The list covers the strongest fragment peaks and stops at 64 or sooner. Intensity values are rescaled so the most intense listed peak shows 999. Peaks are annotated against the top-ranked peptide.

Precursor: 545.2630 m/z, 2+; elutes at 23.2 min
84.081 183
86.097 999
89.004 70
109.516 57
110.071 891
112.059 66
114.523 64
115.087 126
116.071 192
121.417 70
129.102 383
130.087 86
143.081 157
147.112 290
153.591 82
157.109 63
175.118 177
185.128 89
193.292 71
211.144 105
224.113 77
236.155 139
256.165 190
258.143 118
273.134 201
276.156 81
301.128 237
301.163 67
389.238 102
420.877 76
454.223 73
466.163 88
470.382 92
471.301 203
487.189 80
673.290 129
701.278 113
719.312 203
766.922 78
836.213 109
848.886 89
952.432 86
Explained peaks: y1 +K = 147.112, y2 +E = 276.156, y3 +L = 389.238, b2 +HY = 301.128, b4 +AD = 487.189, b6 +DV = 701.278, y1-18 = 129.102, y1-17 = 130.087, y2-18 = 258.143, a2 = 273.134, a6 = 673.290, K-17 immonium = 84.081, L/I immonium = 86.097, H immonium = 110.071
Ranking:
#1 HYADDVLEK (99%)
Elemental formula: C48H72N12O17
Monoisotopic mass: 1088.5138 Da
Precursor mass error: -2.2 ppm
Explained intensity: 57%
Backbone bonds with an ion: 5 of 8
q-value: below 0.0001
Source protein: Pyruvate carboxylase subunit B (pycB, A0A0K2G978)
Species: Nitrospira moscoviensis

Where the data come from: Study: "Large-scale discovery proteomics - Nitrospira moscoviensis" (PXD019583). The material is from Nitrospira moscoviensis. Sample details: run type: fraction series; strain: M-1; genome: NZ_CP011801.1; material: cells; medium: NOB mineral salts medium with nitrite; setting: membrane bioreactor, steady state; extract: soluble protein fraction, high pH reversed-phase fractionated; fraction: high pH fraction 8. Digestion enzyme: trypsin. Spectra from Q Exactive.